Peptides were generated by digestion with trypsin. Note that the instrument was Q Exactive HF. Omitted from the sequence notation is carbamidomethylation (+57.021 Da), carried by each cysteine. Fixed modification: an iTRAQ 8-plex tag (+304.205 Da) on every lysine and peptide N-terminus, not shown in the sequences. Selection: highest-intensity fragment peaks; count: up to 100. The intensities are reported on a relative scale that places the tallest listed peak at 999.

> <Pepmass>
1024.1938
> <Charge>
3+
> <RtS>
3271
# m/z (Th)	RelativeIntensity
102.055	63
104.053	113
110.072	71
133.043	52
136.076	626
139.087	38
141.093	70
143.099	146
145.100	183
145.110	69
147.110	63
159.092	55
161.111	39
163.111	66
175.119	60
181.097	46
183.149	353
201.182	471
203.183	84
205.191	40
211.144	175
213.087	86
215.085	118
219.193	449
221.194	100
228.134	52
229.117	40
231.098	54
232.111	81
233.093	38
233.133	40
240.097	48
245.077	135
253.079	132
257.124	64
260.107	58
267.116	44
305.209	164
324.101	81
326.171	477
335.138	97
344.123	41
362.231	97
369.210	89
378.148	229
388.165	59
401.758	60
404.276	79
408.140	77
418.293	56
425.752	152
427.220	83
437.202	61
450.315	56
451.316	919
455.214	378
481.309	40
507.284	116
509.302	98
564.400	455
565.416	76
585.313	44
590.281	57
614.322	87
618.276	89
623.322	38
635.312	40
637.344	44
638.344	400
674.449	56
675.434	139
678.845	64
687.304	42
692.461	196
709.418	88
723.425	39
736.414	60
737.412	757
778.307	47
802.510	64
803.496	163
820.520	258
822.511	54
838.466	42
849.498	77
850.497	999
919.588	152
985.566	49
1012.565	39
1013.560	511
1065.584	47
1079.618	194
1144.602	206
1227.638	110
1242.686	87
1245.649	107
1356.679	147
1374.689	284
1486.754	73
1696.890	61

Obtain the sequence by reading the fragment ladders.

The precursor sits at m/z 1024.1938 with charge 3+, so the neutral mass is 3069.560 Da.

y fragments, read from the C-terminus, starting with one water and one proton (19.018):
y1 451.316: +432.298 = K(+304.21)
y2 564.400: +113.084 = L/I
y3 692.461: +128.061 = Q
y4 820.520: +128.059 = Q
y5 919.588: +99.068 = V
y6 1079.618: +160.030 = C(+57.02)
y7 1242.686: +163.068 = Y
y9 1486.754: +244.068 = a gap, perhaps D + E
y11 1696.890: +210.136 = a gap, perhaps L/I + P
From the final y ion to the whole peptide (MH+): 1373.68 = an open gap

From a start of one proton (1.007), the b ions read from the N-terminal end:
b1 362.231: +361.224 = G with the terminal +304.21
b2 509.302: +147.071 = F
b3 638.344: +129.042 = E
b4 737.412: +99.068 = V
b5 850.497: +113.085 = L/I
b6 1013.560: +163.063 = Y
b7 1144.602: +131.042 = M
b8 1245.649: +101.047 = T
b9 1374.689: +129.040 = E

That gives GFEVLYMTE<210.136><244.068>YCVQQLK; these steps do not settle the rest. Leu and Ile weigh the same, so both are written L.

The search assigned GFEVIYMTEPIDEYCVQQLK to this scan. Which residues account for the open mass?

210.136 Da is PI, whose residues add up to 210.137.
244.068 Da is DE, whose residues add up to 244.070.
The whole peptide comes to 3069.565 Da, against 3069.560 measured.

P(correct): 0.99
Fragment annotation:
  102.055 imm(E)
  104.053 imm(M)
  133.043 imm(C(cam))
  136.076 imm(Y)
  183.149 internal PI-CO
  211.144 internal PI
  213.087 internal TE-H2O
  228.134 internal VQ
  229.117 internal EV
  231.098 internal TE
  232.111 internal CV-CO
  245.077 internal DE
  257.124 internal QQ
  260.107 internal CV
  324.101 internal YC
  326.171 internal PID
  362.231 b(1)
  388.165 internal CVQ
  408.140 internal DEY
  451.316 y(1)
  455.214 internal EPID
  481.309 a(2)
  509.302 b(2)
  564.400 y(2)
  618.276 internal PIDEY
  638.344 b(3)
  674.449 y(3)-H2O
  675.434 y(3)-NH3
  692.461 y(3)
  709.418 a(4)
  737.412 b(4)
  778.307 internal PIDEYC
  802.510 y(4)-H2O
  803.496 y(4)-NH3
  820.520 y(4)
  850.497 b(5)
  919.588 y(5)
  985.566 a(6)
  1013.560 b(6)
  1079.618 y(6)
  1144.602 b(7)
  1227.638 b(8)-H2O
  1242.686 y(7)
  1245.649 b(8)
  1356.679 b(9)-H2O
  1374.689 b(9)
  1486.754 y(9)
  1696.890 y(11)